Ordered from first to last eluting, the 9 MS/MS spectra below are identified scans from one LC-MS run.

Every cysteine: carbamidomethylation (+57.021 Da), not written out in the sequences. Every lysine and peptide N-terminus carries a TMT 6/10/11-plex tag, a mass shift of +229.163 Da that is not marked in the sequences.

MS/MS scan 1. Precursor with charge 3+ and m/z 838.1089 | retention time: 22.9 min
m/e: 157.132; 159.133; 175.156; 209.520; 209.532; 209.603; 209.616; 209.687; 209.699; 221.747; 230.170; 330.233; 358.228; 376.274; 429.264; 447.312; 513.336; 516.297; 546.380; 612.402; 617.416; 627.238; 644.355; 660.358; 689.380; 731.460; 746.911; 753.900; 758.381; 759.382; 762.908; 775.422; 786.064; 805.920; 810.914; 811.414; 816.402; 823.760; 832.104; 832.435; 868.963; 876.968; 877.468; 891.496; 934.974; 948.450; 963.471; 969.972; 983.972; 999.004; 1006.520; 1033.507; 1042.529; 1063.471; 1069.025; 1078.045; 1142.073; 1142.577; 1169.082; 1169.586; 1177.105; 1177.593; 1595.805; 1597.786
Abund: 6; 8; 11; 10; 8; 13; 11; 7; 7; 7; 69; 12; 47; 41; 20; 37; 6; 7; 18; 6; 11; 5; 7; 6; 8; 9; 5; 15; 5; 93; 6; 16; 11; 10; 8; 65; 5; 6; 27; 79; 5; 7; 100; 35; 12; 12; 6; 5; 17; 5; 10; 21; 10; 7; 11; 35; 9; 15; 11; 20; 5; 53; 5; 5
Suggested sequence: QASQDGFGKEDCNAVAK
Confidence in the match: 0.99
Next best: none in contention
Mass error: +2.1 ppm
Intensity explained: 74%
Species: Oceanidesulfovibrio marinus
Marked peaks:
  376.274 y1
  447.312 y2
  546.380 y3
  617.416 y4
  731.460 y5
  891.496 y6
  1006.520 y7
  746.911 y9^2
  775.422 y10^2
  877.468 y12^2
  934.974 y13^2
  999.004 y14^2
  1042.529 y15^2
  1078.045 y16^2
  358.228 b1
  429.264 b2
  516.297 b3
  644.355 b4
  759.382 b5
  816.402 b6
  963.471 b7
  689.380 b9^2
  753.900 b10^2
  811.414 b11^2
  948.450 b13^2
  983.972 b14^2
  1033.507 b15^2
  1069.025 b16^2
  868.963 y12-NH3^2
  330.233 a1
  832.104 precursor-H2O^3
  832.435 precursor-NH3^3
  230.170 tag ion

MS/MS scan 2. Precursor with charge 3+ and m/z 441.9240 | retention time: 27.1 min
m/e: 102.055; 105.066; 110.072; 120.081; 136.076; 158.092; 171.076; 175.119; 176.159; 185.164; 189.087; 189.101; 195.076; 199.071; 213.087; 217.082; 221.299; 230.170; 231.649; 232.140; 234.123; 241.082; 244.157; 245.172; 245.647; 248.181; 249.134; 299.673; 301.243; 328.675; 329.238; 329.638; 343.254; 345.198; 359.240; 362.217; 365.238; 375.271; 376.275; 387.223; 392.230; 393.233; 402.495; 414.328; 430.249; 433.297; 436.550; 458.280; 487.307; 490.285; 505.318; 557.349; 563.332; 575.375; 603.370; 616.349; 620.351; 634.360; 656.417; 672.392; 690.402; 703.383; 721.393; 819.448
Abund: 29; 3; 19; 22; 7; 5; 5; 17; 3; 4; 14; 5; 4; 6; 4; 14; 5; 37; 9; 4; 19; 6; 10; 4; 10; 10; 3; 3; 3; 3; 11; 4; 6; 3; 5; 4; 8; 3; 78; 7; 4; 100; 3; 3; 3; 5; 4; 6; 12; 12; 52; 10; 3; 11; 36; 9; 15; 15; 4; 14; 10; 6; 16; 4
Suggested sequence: YPLSEEK
Confidence in the match: 0.99
Next best: none in contention
Mass error: +1.1 ppm
Intensity explained: 65%
Species: Oceanidesulfovibrio marinus
Marked peaks:
  376.275 y1
  505.318 y2
  634.360 y3
  721.393 y4
  393.233 b1
  490.285 b2
  603.370 b3
  690.402 b4
  819.448 b5
  487.307 y2-H2O
  244.157 y2-H2O^2
  616.349 y3-H2O
  703.383 y4-H2O
  672.392 b4-H2O
  365.238 a1
  575.375 a3
  189.087 int(SE-CO)
  199.071 int(SE-H2O)
  217.082 int(SE)
  102.055 imm(E)
  136.076 imm(Y)
  230.170 tag ion

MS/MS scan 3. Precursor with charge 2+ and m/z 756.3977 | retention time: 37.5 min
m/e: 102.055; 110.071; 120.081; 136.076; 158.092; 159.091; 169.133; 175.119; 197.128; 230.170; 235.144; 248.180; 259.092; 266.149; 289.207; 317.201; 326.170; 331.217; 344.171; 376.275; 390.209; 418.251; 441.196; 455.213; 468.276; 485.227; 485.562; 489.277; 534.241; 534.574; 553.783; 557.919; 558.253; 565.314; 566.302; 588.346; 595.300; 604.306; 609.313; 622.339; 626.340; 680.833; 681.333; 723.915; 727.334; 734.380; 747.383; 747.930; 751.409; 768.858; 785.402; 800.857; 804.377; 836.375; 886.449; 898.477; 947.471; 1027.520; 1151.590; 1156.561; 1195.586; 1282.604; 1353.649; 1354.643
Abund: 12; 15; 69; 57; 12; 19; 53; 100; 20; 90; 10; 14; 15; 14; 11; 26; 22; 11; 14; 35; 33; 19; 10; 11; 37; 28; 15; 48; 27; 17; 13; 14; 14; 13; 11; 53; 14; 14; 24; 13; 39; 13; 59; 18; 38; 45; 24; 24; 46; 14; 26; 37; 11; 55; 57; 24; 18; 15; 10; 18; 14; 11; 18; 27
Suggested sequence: STFGYTPPAWR
Confidence in the match: 0.99
Next best: none in contention
Mass error: +2.4 ppm
Intensity explained: 39%
Marked peaks:
  175.119 y1
  626.340 y5
  947.471 y8
  1195.586 y10
  317.201 b1
  418.251 b2
  565.314 b3
  622.339 b4
  785.402 b5
  886.449 b6
  1151.590 b9
  158.092 y1-NH3
  344.171 y2-NH3
  609.313 y5-NH3
  289.207 a1
  747.383 precursor-H2O^2
  266.149 int(PPA)
  120.081 imm(F)
  136.076 imm(Y)
  159.091 imm(W)
  230.170 tag ion

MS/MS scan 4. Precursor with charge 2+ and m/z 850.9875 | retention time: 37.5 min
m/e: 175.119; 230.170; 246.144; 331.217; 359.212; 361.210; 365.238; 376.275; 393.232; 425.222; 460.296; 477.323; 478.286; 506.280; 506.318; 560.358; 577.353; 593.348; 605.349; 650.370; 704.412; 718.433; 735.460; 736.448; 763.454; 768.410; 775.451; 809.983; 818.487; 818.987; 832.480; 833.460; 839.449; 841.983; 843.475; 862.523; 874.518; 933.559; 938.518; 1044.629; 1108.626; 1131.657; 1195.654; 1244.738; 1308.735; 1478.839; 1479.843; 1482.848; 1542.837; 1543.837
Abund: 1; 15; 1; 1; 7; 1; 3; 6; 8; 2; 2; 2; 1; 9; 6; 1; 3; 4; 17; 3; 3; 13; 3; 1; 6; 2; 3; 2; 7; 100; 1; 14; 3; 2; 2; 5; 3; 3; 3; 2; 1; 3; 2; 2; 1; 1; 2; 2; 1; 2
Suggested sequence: YLSGIVAGSM[+15.9949]TK
Confidence in the match: 0.99
Next best: none in contention
Mass error: +1.2 ppm
Intensity explained: 68%
Species: Oceanidesulfovibrio marinus
Marked peaks:
  376.275 y1
  477.323 y2
  768.410 y5
  839.449 y6
  938.518 y7
  1108.626 y9
  1195.654 y10
  1308.735 y11
  393.232 b1
  506.318 b2
  593.348 b3
  650.370 b4
  763.454 b5
  862.523 b6
  933.559 b7
  460.296 y2-NH3
  560.358 y3-CH4SO
  704.412 y5-CH4SO
  775.451 y6-CH4SO
  874.518 y7-CH4SO
  1044.629 y9-CH4SO
  1131.657 y10-CH4SO
  1244.738 y11-CH4SO
  365.238 a1
  735.460 a5
  818.987 precursor-CH4SO^2
  841.983 precursor-H2O^2
  230.170 tag ion

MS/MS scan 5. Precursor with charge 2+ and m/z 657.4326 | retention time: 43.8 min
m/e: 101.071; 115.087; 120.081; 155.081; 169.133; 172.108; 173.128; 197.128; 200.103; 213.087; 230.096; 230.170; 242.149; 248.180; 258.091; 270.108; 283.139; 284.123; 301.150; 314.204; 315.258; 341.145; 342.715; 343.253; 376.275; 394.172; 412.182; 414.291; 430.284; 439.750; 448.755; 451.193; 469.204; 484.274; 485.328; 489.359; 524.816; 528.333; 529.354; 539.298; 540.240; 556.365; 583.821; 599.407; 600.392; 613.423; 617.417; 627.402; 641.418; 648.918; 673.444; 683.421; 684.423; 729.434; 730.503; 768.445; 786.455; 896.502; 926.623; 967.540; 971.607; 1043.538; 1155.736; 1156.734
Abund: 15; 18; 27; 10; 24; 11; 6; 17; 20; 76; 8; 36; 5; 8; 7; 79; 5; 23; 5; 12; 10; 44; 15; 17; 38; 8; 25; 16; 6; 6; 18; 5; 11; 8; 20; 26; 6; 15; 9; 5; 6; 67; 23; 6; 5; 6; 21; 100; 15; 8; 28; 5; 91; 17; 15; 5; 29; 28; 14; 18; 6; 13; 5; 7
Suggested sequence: LANLPSLK
Confidence in the match: 0.90
Next best: none in contention
Mass error: +1.7 ppm
Intensity explained: 18%
Marked peaks:
  376.275 y1
  489.359 y2
  673.444 y4
  971.607 y7
  343.253 b1
  414.291 b2
  528.333 b3
  641.418 b4
  315.258 a1
  613.423 a4
  648.918 precursor-NH3^2
  230.170 tag ion

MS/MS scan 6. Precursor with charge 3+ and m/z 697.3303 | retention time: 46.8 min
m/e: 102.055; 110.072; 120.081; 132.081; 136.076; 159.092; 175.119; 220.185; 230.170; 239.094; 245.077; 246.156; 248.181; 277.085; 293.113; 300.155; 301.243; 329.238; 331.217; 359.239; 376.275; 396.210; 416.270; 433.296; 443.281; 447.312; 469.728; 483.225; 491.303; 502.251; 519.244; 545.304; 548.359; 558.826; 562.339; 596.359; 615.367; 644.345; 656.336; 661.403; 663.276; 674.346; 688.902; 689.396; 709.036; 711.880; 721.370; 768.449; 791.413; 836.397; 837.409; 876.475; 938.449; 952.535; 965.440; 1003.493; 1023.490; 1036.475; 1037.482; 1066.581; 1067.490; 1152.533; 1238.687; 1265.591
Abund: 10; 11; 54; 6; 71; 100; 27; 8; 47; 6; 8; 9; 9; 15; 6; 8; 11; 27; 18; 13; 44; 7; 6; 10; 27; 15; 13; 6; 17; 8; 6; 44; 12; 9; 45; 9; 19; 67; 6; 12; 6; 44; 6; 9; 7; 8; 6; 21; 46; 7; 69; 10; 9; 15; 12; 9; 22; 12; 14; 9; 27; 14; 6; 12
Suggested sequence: TPTDFM[+15.9949]EWYEGELAR
Confidence in the match: 0.99
Next best: none in contention
Mass error: +1.2 ppm
Intensity explained: 59%
Species: Oceanidesulfovibrio marinus
Marked peaks:
  175.119 y1
  246.156 y2
  359.239 y3
  545.304 y5
  674.346 y6
  837.409 y7
  1023.490 y8
  1152.533 y9
  331.217 b1
  644.345 b4
  791.413 b5
  938.449 b6
  1067.490 b7
  656.336 y6-H2O
  1003.493 b7-CH4SO
  277.085 int(M[+15.9949]E)
  293.113 int(YE)
  300.155 int(GEL)
  102.055 imm(E)
  120.081 imm(F)
  136.076 imm(Y)
  159.092 imm(W)
  230.170 tag ion

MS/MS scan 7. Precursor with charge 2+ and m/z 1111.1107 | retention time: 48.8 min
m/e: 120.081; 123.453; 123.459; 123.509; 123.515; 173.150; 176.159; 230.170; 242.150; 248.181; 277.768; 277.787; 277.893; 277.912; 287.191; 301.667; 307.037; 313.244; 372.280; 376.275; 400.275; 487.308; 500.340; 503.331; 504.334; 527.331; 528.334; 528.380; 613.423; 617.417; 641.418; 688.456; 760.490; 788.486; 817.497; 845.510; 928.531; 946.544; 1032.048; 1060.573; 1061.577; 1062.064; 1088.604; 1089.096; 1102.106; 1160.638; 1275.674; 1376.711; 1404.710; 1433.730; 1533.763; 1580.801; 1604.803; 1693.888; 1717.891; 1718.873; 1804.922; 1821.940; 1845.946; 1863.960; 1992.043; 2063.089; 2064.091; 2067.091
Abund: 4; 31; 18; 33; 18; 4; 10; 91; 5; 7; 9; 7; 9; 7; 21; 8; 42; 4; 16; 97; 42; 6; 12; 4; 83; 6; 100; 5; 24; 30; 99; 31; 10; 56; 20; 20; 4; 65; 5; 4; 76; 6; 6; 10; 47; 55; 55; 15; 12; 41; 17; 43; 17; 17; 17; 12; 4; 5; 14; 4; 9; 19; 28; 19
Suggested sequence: GLQIFGTDVDEEAIQK
Confidence in the match: 0.99
Next best: none in contention
Mass error: +1.1 ppm
Intensity explained: 71%
Marked peaks:
  376.275 y1
  504.334 y2
  617.417 y3
  688.456 y4
  817.497 y5
  1376.711 y10
  1433.730 y11
  1580.801 y12
  1693.888 y13
  1821.940 y14
  287.191 b1
  400.275 b2
  528.334 b3
  641.418 b4
  788.486 b5
  845.510 b6
  1061.577 b8
  1275.674 b10
  1404.710 b11
  1533.763 b12
  1604.803 b13
  1717.891 b14
  1845.946 b15
  487.308 y2-NH3
  1804.922 y14-NH3
  372.280 a2
  500.340 a3
  613.423 a4
  760.490 a5
  1102.106 precursor-H2O^2
  242.150 int(LQ)
  120.081 imm(F)
  230.170 tag ion

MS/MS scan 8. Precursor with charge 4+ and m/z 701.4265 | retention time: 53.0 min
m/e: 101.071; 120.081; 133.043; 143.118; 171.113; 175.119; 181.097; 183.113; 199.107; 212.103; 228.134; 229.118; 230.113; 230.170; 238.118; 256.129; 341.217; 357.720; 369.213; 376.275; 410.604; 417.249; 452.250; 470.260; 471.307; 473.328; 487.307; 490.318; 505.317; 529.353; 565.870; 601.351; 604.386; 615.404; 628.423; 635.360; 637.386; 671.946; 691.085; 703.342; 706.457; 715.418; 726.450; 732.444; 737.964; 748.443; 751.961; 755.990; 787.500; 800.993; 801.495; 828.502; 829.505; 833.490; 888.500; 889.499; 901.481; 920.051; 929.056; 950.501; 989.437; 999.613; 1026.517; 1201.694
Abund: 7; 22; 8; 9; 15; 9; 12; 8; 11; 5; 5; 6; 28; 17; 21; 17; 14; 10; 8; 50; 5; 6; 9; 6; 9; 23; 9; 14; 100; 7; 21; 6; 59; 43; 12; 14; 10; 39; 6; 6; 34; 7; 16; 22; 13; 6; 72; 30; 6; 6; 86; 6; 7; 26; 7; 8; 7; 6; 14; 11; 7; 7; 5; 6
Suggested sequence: FVKPSIVICVPTGITQVEK
Confidence in the match: 0.99
Next best: none in contention
Mass error: +2.5 ppm
Intensity explained: 71%
Species: Oceanidesulfovibrio marinus
Marked peaks:
  376.275 y1
  505.317 y2
  604.386 y3
  732.444 y4
  833.490 y5
  417.249 y5^2
  1201.694 y9
  601.351 y9^2
  565.870 b6^2
  615.404 b7^2
  671.946 b8^2
  751.961 b9^2
  801.495 b10^2
  929.056 b13^2
  487.307 y2-H2O
  715.418 y4-NH3
  357.720 y4-H2O^2
  920.051 b13-H2O^2
  143.118 int(GI-CO)
  171.113 int(GI)
  181.097 int(PT-H2O)
  199.107 int(PT)
  212.103 int(TQ-H2O)
  228.134 int(QV)
  229.118 int(VE)
  230.113 int(TQ)
  238.118 int(PTG-H2O)
  256.129 int(PTG)
  369.213 int(PTGI)
  470.260 int(PTGIT)
  101.071 imm(Q)
  120.081 imm(F)
  133.043 imm(C(cam))
  230.170 tag ion

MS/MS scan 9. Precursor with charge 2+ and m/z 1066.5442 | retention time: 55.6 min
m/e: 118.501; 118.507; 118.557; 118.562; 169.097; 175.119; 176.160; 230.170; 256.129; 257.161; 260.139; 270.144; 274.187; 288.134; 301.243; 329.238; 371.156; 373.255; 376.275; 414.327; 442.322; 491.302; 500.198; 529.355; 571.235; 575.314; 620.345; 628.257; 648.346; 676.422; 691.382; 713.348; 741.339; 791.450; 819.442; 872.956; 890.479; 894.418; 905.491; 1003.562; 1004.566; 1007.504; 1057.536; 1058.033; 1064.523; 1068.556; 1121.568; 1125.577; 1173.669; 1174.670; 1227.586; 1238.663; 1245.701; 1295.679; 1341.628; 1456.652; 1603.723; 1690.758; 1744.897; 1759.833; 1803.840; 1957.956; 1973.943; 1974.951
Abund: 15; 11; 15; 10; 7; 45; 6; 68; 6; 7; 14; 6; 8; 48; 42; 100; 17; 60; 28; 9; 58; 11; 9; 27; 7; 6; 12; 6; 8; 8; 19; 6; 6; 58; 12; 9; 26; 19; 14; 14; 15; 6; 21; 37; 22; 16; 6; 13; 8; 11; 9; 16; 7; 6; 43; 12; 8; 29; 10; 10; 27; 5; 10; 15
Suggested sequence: VISFDNYGIGMMSDVVR
Confidence in the match: 0.99
Next best: none in contention
Mass error: +4.4 ppm
Intensity explained: 66%
Marked peaks:
  175.119 y1
  274.187 y2
  373.255 y3
  575.314 y5
  894.418 y8
  1007.504 y9
  1064.523 y10
  1227.586 y11
  1341.628 y12
  1456.652 y13
  1603.723 y14
  1690.758 y15
  1803.840 y16
  329.238 b1
  442.322 b2
  529.355 b3
  676.422 b4
  791.450 b5
  905.491 b6
  1068.556 b7
  1125.577 b8
  1238.663 b9
  1295.679 b10
  1759.833 b14
  1957.956 b16
  257.161 y2-NH3
  301.243 a1
  414.327 a2
  1057.536 precursor-H2O^2
  1058.033 precursor-NH3^2
  230.170 tag ion

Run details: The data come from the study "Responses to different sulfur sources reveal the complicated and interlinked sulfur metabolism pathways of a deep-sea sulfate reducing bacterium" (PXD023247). organism=Oceanidesulfovibrio marinus. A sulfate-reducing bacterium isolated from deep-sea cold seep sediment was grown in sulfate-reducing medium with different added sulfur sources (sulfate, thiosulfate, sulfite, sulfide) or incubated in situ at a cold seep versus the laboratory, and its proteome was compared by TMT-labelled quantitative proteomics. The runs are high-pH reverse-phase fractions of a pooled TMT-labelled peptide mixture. Conditions of this sample: run type: fraction series; strain: CS1; material: cells. Protease: trypsin. Acquisition details: instrument Q Exactive Plus, fragmentation HCD.